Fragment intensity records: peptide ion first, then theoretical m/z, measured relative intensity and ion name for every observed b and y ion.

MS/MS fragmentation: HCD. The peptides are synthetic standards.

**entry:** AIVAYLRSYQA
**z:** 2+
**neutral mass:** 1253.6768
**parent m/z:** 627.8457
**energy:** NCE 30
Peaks
185.128	100 = b2
218.114	10 = y2
284.197	52 = b3
355.234	19 = b4
381.177	3 = y3
450.732	2 = y7(2+)
518.297	4 = b5
624.310	23 = y5
737.394	38 = y6
787.482	5 = b7
874.515	5 = b8
900.457	74 = y7
971.495	93 = y8
1037.578	16 = b9
1070.563	71 = y9
//

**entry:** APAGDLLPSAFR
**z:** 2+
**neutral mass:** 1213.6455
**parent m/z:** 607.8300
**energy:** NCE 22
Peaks
169.097	20 = b2
175.119	3 = y1
240.134	15 = b3
297.156	7 = b4
322.187	2 = y2
412.183	18 = b5
480.257	3 = y4
523.785	2 = y10(2+)
525.267	19 = b6
572.311	84 = y11(2+)
577.309	100 = y5
638.351	49 = b7
690.393	28 = y6
803.477	14 = y7
893.473	1 = b10
918.504	6 = y8
975.526	16 = y9
1040.541	1 = b11
1046.563	20 = y10
//

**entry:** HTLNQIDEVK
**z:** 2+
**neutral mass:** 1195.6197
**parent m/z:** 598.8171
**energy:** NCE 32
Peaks
147.113	64 = y1
239.114	100 = b2
246.181	64 = y2
297.653	4 = b5(2+)
352.198	7 = b3
354.195	5 = b6(2+)
375.224	20 = y3
411.709	5 = b7(2+)
466.241	9 = b4
476.230	2 = b8(2+)
490.251	22 = y4
530.288	1 = y9(2+)
594.299	28 = b5
603.335	11 = y5
707.383	13 = b6
731.393	6 = y6
822.410	23 = b7
845.436	21 = y7
951.453	35 = b8
958.520	49 = y8
1050.521	11 = b9
1059.568	43 = y9
//

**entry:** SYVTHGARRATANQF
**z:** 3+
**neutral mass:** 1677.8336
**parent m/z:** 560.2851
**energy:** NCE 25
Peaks
166.086	17 = y1
251.103	28 = b2
294.145	2 = y2
350.171	5 = b3
451.219	1 = b4
546.289	6 = y10(2+)
614.818	11 = y11(2+)
636.334	2 = b12(2+)
665.342	47 = y12(2+)
693.355	31 = b13(2+)
714.876	100 = y13(2+)
757.385	54 = b14(2+)
796.408	5 = y14(2+)
//

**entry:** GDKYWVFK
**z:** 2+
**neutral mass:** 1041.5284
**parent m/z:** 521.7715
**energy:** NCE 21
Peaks
147.113	31 = y1
173.056	6 = b2
294.181	35 = y2
301.151	8 = b3
393.250	10 = y3
435.747	100 = y6(2+)
464.214	13 = b4
493.261	16 = y7(2+)
579.329	23 = y4
650.293	7 = b5
742.392	44 = y5
749.362	18 = b6
870.487	6 = y6
896.430	15 = b7
//

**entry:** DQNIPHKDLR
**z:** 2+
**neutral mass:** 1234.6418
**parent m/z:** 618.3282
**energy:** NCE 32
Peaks
175.119	5 = y1
244.093	36 = b2
288.203	55 = y2
334.696	2 = y5(2+)
358.136	42 = b3
383.222	9 = y6(2+)
403.230	4 = y3
439.764	2 = y7(2+)
471.220	6 = b4
496.785	3 = y8(2+)
531.325	3 = y4
560.815	5 = y9(2+)
668.384	3 = y5
765.437	100 = y6
833.426	2 = b7
878.521	5 = y7
948.453	18 = b8
992.564	9 = y8
//

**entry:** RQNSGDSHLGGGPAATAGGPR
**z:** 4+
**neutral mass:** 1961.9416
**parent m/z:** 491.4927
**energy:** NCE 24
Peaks
229.130	6 = y5(2+)
272.172	2 = y2
279.653	14 = y6(2+)
315.172	2 = y7(2+)
329.193	10 = y3
386.215	95 = y4
421.866	3 = b13(3+)
441.694	10 = b8(2+)
445.545	3 = b14(3+)
457.252	51 = y5
469.224	6 = b15(3+)
498.236	6 = b9(2+)
502.906	10 = b16(3+)
526.747	2 = b10(2+)
555.258	3 = b11(2+)
558.299	24 = y6
583.768	78 = b12(2+)
629.337	8 = y7
632.295	2 = b13(2+)
658.290	10 = b6
667.813	100 = b14(2+)
700.374	2 = y8
703.332	75 = b15(2+)
753.856	11 = b16(2+)
//

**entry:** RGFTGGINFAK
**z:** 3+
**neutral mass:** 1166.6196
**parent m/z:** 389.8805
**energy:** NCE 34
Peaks
147.113	61 = y1
183.113	5 = y3(2+)
214.130	49 = b2
218.150	51 = y2
240.134	5 = y4(2+)
361.198	60 = b3
365.218	30 = y3
404.222	3 = y8(2+)
462.246	38 = b4
479.261	75 = y4
519.267	26 = b5
576.289	100 = b6
592.345	9 = y5
649.367	19 = y6
706.388	23 = y7
//

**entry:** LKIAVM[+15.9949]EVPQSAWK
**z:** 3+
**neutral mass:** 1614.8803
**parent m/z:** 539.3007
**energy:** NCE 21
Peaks
242.186	4 = b2
336.709	3 = b6(2+)
358.690	32 = y6(2+)
401.231	19 = b7(2+)
408.224	2 = y7(2+)
426.307	2 = b4
450.765	19 = b8(2+)
491.261	2 = y4
525.376	4 = b5
546.263	3 = y9(2+)
595.797	1 = y10(2+)
619.320	2 = y5
672.411	2 = b6
687.858	3 = y12(2+)
716.373	100 = y6
751.905	1 = y13(2+)
801.454	24 = b7
815.441	2 = y7
900.522	10 = b8
944.484	2 = y8
//

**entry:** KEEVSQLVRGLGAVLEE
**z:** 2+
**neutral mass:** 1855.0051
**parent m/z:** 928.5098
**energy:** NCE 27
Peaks
148.060	3 = y1
258.145	5 = b2
277.103	11 = y2
387.187	6 = b3
390.187	13 = y3
486.256	11 = b4
489.255	7 = y4
560.293	3 = y5
573.288	4 = b5
617.314	7 = y6
620.356	5 = b11(2+)
648.867	7 = b12(2+)
684.386	43 = b13(2+)
701.346	4 = b6
730.398	1 = y7
733.920	98 = b14(2+)
787.420	6 = y8
790.462	79 = b15(2+)
814.430	7 = b7
854.983	100 = b16(2+)
864.462	4 = y16(2+)
913.499	9 = b8
943.521	15 = y9
1042.589	13 = y10
1069.600	11 = b9
1126.621	1 = b10
1155.673	7 = y11
1239.706	12 = b11
1283.732	4 = y12
1296.727	2 = b12
1367.764	6 = b13
1370.764	11 = y13
1466.833	4 = b14
1469.832	3 = y14
//

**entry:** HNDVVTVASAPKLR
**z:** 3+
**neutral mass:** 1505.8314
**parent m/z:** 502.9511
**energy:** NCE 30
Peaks
175.119	5 = y1
252.109	14 = b2
257.179	39 = y4(2+)
292.698	16 = y5(2+)
333.664	22 = b6(2+)
336.214	14 = y6(2+)
367.136	10 = b3
371.732	37 = y7(2+)
383.198	11 = b7(2+)
418.717	13 = b8(2+)
421.266	6 = y8(2+)
462.233	7 = b9(2+)
466.204	39 = b4
471.790	15 = y9(2+)
513.351	100 = y4
521.324	7 = y10(2+)
565.273	42 = b5
584.388	33 = y5
628.372	6 = y12(2+)
666.321	67 = b6
671.420	98 = y6
685.394	18 = y13(2+)
742.457	99 = y7
765.389	23 = b7
836.426	9 = b8
841.525	20 = y8
923.458	6 = b9
942.573	24 = y9
1041.641	7 = y10
//

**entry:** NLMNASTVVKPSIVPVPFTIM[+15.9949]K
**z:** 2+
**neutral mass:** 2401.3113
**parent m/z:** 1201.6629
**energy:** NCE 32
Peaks
147.113	3 = y1
228.134	28 = b2
294.148	44 = y2
359.175	18 = b3
407.232	16 = y3
473.218	13 = b4
508.280	24 = y4
544.255	42 = b5
631.287	9 = b6
732.334	9 = b7
736.931	2 = y13(2+)
752.401	100 = y6
825.966	2 = b16(2+)
831.403	18 = b8
851.470	3 = y7
886.523	3 = y16(2+)
930.039	3 = y17(2+)
930.471	23 = b9
948.522	57 = y8
1022.579	5 = y19(2+)
1047.591	12 = y9
1058.566	4 = b10
1088.099	3 = y20(2+)
1155.619	4 = b11
1160.675	6 = y10
1242.651	2 = b12
1247.707	3 = y11
1344.760	57 = y12
1355.735	7 = b13
1454.804	26 = b14
1472.854	22 = y13
1551.856	2 = b15
1571.923	16 = y14
1650.925	29 = b16
1670.991	6 = y15
1772.039	3 = y16
1859.071	3 = y17
1996.094	2 = b19
//

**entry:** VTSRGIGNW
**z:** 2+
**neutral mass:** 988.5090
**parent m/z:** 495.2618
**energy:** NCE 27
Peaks
201.123	20 = b2
205.097	41 = y1
319.140	6 = y2
376.162	6 = y3
393.217	2 = b8(2+)
444.257	4 = b4
445.728	3 = y8(2+)
501.278	3 = b5
614.362	33 = b6
671.383	21 = b7
702.368	3 = y6
785.426	100 = b8
789.400	68 = y7
890.448	41 = y8
//